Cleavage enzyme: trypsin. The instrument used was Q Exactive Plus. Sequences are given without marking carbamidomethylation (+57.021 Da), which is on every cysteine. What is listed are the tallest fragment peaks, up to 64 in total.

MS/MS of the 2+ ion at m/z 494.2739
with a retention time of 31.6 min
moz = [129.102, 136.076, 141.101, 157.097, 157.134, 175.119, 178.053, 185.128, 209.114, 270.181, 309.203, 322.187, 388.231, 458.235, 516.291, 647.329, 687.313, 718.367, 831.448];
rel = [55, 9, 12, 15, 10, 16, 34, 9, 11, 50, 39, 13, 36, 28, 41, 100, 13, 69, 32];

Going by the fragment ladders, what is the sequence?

The precursor is at m/z 494.2739, its charge is 2+, and its neutral mass is 986.533 Da.

The y ions, taken from the C-terminus, build up from water plus a proton (19.018):
y1 175.119: +156.101 = R
y ion 388.231: +213.112 = perhaps G + R, or N + V (order unknown)
y ion 516.291: +128.060 = Q
y ion 647.329: +131.038 = M
y ion 718.367: +71.038 = A
y ion 831.448: +113.081 = L/I
Subtract the last y ion from the whole peptide (MH+): 156.09 = perhaps R, or G + V (order unknown)

The b series goes from the N-terminus, and its starting value is a proton (1.007):
b ion 157.097: +156.090 = perhaps R, or G + V (order unknown)
b ion 270.181: +113.084 = L/I

Together the steps give {156.090}LAMQ{213.112}R, with each open stretch written as its mass. L = Leu or Ile.

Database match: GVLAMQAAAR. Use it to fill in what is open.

GV weighs 156.090, for the gap of 156.090.
AAA weighs 213.111, for the gap of 213.112.
The peptide's calculated mass is 986.533 Da.

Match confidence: near certain
Ions assigned:
a2	129.102
b2	157.097
internal-LA-CO	157.134
y1	175.119
internal-LA	185.128
b3	270.181
y4	388.231
y5	516.291
y6	647.329
y7	718.367
y8	831.448